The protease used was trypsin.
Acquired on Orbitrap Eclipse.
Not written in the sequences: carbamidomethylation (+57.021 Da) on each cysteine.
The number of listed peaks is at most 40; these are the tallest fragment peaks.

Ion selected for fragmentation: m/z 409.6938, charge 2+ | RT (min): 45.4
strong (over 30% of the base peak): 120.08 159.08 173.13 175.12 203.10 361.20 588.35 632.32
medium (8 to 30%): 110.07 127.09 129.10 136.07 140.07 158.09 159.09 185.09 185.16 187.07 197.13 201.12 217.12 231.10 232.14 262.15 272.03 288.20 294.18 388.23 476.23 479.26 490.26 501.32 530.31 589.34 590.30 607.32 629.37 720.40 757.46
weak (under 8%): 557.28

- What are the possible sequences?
  * DAGVDWR	95%

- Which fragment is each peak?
  y1 at 175.12; y2 at 361.20; y3 at 476.23; y5 at 632.32; b2 at 187.07; y1-17 at 158.09; y4-18 at 557.28; a2 at 159.08; Imm-W at 159.09